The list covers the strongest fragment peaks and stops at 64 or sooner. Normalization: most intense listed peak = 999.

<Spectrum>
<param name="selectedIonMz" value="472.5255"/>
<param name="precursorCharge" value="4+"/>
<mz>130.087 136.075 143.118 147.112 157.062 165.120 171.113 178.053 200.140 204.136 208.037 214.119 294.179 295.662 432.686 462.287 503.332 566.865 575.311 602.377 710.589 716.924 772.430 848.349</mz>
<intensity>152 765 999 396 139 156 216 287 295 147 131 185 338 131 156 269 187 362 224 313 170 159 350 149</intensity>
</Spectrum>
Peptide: VNLENNAQITRKVIFK (high, 90%)
Modifications: none
Elemental formula: C84H143N25O24
Calculated monoisotopic mass: 1886.0738 Da
Precursor mass error: -0.5 ppm
Bond coverage: 6 of 15
Taxon: Flavobacterium johnsoniae
Order not shown by the fragments: V1-N2, L3-N6, Q8-V13
Ion assignments: {"130.087": "y1-NH3+", "147.112": "y1+", "204.136": "y3++", "214.119": "b2+", "294.179": "y2+", "566.865": "y9++", "602.377": "y10++", "772.430": "y13-NH3++"}

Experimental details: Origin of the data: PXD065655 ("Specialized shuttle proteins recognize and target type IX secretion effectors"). The sample derives from Flavobacterium johnsoniae. Proteins were proteolysed with trypsin. Recorded on Q Exactive Plus. Fragments with a clear isotope pattern were recalculated as singly charged ions.